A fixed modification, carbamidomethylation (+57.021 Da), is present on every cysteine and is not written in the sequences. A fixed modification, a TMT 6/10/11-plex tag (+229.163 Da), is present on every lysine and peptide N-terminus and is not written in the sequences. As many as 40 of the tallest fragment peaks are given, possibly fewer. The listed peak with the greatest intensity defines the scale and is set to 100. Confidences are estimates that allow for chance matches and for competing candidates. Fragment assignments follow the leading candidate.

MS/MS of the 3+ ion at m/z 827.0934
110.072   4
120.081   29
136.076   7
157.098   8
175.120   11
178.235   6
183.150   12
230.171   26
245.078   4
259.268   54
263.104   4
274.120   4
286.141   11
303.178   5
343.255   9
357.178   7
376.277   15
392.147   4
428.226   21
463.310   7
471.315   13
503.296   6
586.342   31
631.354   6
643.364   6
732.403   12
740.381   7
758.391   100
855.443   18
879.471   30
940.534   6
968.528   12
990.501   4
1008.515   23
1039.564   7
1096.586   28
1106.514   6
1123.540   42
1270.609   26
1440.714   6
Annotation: y1 at 175.120, y2 at 303.178, y4 at 503.296, y5 at 631.354, y6 at 732.403, y7 at 879.471, y8 at 1008.515, y9 at 1123.540, y10 at 1270.609, y12 at 1440.714, b1 at 343.255, b2 at 471.315, b3 at 586.342, b4 at 643.364, b5 at 758.391, b6 at 855.443, b7 at 968.528, b8 at 1039.564, b9 at 1096.586, y8-H2O at 990.501, y9-NH3 at 1106.514, b5-H2O at 740.381, a7 at 940.534, int(DE) at 245.078, int(FD) at 263.104, int(FDE) at 392.147, immonium F at 120.081, whole tag at 230.171
Putative peptide: IQN(+0.98)GDPIAGLFDEFTQTVQR
Probability: 99%
Modifications: deamidation on N3
Elemental formula: C107[13C]4H172N27[15N]O36
Matched intensity: 75%
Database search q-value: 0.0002
Source protein: Probable spore germination lipoprotein YhcN (yhcN, P54598)
Protein positions: 164-183
Species: Bacillus subtilis
Stretches of unproven order: T17-V18

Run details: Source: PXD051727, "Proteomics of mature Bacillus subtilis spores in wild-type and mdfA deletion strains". The sample is from Bacillus subtilis PY79. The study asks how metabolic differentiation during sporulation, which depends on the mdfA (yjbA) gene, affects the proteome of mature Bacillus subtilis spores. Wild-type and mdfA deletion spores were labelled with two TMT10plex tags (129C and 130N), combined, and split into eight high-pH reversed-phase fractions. Proteolytic enzyme: trypsin. MS instrument: Orbitrap Fusion.